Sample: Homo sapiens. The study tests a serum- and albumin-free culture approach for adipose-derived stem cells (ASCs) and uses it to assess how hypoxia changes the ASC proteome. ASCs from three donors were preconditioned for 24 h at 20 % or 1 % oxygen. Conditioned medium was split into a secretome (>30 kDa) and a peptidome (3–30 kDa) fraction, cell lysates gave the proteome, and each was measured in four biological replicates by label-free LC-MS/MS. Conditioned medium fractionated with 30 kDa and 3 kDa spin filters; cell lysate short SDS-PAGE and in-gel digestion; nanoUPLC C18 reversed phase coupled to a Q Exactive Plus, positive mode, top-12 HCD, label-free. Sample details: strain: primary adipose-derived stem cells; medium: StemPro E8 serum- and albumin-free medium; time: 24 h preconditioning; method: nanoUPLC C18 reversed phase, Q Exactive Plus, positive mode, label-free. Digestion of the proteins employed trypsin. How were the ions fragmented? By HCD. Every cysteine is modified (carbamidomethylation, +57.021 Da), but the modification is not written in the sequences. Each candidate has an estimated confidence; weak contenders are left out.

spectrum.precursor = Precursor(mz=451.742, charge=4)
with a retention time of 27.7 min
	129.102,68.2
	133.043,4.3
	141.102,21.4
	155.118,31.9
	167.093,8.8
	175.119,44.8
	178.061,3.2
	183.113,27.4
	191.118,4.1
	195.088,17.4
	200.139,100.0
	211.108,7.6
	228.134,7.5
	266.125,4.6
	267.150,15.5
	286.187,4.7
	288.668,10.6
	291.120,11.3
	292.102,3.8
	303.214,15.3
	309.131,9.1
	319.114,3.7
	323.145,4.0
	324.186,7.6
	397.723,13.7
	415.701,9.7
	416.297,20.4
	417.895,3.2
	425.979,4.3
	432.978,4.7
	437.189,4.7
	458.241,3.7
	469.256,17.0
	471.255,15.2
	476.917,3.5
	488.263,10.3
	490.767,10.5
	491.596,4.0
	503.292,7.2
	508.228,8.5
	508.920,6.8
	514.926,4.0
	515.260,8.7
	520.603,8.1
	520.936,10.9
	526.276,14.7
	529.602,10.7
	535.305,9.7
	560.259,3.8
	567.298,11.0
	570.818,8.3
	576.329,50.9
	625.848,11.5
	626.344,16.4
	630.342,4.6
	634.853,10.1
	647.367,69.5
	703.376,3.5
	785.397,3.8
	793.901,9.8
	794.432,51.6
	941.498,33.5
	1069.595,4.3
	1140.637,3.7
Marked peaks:
  200.139 a2
  647.367 y5
  794.432 y6
  576.329 y4
  175.119 y1
  941.498 y7
  416.297 y3
  195.088 internal-GH
  469.256 y11 3+
  626.344 y10-NH3 2+
  303.214 y2
  471.255 y7 2+
  526.276 y13 3+
  397.723 y6 2+
  288.668 y4 2+
  488.263 y12 3+
  634.853 y10 2+
  535.305 y8 2+
  309.131 internal-NGH
  167.093 internal-GH-CO
  570.818 y9 2+
  324.186 y5 2+
  211.108 b2-NH3
  228.134 b2
  286.187 y2-NH3
  437.189 internal-NGHQ
  630.342 y5-NH3
  266.125 internal-HQ
  133.043 Imm-C(cam)
  1069.595 y8
  323.145 internal-GHQ
  1140.637 y9
  703.376 y11 2+
Peptide: NINGHQAKFFACIKR
Confidence: 99%
Modified residues: only the fixed ones | Theoretical neutral mass: 1802.9362 Da | Bonds covered: 13 of 14 | Species: Homo sapiens | Observed mass: 1802.939 Da | Stretches of unproven order: N1-I2